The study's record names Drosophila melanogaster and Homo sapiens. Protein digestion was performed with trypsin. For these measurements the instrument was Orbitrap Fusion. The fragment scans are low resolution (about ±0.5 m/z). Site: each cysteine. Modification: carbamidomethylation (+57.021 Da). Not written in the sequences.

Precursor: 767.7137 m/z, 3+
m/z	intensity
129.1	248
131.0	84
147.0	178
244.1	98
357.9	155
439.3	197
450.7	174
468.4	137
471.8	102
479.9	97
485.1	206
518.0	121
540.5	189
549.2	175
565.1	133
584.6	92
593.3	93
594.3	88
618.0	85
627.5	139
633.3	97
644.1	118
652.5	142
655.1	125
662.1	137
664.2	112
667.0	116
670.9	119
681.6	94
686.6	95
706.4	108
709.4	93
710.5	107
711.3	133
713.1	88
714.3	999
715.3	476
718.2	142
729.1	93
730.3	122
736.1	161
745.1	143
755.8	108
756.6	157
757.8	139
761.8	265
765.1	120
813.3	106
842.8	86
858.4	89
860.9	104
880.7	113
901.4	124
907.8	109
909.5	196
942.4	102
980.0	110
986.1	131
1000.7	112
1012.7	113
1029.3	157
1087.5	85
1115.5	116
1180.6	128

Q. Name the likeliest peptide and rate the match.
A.
1) KDSPGPGNSTSSATNSVPVKNEK - very strong

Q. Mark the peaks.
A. 147.0 y1 +K, 518.0 y4 +KNE, 714.3 y6 +PV, 813.3 y7 +V, 450.7 y8^2 +S, 986.1 y20^2, 1029.3 y21^2 +S, 244.1 b2 +KD, 485.1 b5 +SPG, 644.1 b14^2, 745.1 b16^2 +NS, 842.8 b18^2 +VP, 129.1 y1-H2O, 1115.5 y10 or b12, 761.8 precursor-H2O^3, 715.3 y6 isotope

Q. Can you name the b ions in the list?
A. b2, b5, b14, b16 and b18.

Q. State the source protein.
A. E3 ubiquitin-protein ligase Bre1 (Bre1, Q9VRP9, Drosophila melanogaster), residues 630 to 652.